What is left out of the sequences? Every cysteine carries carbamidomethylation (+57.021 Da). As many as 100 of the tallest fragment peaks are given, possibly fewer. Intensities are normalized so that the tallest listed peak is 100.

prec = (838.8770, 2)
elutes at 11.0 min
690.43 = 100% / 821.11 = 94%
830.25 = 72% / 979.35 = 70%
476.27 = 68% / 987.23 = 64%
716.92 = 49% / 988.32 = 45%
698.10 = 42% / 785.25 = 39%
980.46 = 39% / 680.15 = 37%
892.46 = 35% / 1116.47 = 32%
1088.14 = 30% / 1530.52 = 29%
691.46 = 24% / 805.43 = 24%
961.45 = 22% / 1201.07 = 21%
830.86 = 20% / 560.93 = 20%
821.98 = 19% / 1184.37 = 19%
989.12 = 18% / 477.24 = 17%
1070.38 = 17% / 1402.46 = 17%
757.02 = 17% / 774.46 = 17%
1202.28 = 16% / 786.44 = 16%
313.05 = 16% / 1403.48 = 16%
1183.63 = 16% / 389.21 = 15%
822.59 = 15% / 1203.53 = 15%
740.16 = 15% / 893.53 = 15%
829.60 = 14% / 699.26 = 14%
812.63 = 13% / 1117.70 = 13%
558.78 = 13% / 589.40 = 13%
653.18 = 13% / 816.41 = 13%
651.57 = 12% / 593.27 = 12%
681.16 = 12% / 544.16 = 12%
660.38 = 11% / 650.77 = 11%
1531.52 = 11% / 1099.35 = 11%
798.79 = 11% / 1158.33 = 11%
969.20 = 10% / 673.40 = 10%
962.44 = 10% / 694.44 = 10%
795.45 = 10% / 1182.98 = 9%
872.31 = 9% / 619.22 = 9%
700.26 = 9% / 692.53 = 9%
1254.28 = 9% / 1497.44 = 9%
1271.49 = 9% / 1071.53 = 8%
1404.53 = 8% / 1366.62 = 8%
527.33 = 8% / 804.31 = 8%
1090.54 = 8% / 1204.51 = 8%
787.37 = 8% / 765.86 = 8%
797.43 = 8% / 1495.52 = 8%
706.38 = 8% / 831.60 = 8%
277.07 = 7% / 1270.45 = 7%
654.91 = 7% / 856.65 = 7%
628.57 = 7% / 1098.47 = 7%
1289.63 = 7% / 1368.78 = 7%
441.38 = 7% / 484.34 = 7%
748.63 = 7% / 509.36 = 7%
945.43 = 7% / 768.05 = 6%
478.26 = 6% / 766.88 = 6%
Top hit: (+42.01)-SDDNSHSSDTISNKK
How sure: 99%
Other possibilities: none
Modified residues: acetylation on the N-terminus
Monoisotopic mass: 1675.7285 Da
Intensity explained: 61%
Cleavages seen: 12 of 14
Organism: Escherichia coli
Measured neutral mass: 1675.739 Da
Stretches of unproven order: D3-S5
Assignments: 690.43 (y6), 830.25 (prec-H2O 2+), 979.35 (y9), 476.27 (y4), 987.23 (b9), 716.92 (y13 2+), 988.32 (b9 M+1), 698.10 (b6), 785.25 (b7), 980.46 (y9 M+1), 680.15 (b6-H2O), 892.46 (y8), 1116.47 (y10), 1088.14 (b10), 1530.52 (b14), 691.46 (y6 M+1), 805.43 (y7), 961.45 (y9-H2O), 560.93 (b5), 1184.37 (b11-NH3), 477.24 (y4 M+1), 1070.38 (b10-H2O), 1402.46 (b13), 774.46 (y14 2+), 786.44 (b7 M+1), 1403.48 (b13 M+1), 389.21 (y3), 893.53 (y8 M+1), 699.26 (b6 M+1), 558.78 (y10 2+), 589.40 (y5), 544.16 (b5-NH3), 1531.52 (b14 M+1), 969.20 (b9-H2O), 962.44 (y9-H2O M+1), 872.31 (b8), 1071.53 (b10-H2O M+1), 1270.45 (b12-H2O), 1098.47 (y10-H2O), 768.05 (b7-NH3)

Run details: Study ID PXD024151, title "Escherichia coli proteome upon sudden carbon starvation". Species: Escherichia coli. The study compares the proteome of Escherichia coli in exponential growth in LB with cells that were suddenly shifted to carbon-free M9 salts for 4 hours. Each condition has two biological replicates, analysed label-free. Sample conditions: material: cells. Digestion of the proteins employed trypsin. Instrument used: LTQ Orbitrap Elite. Fragmentation used: CID. Fragment m/z values are accurate only to about 0.5.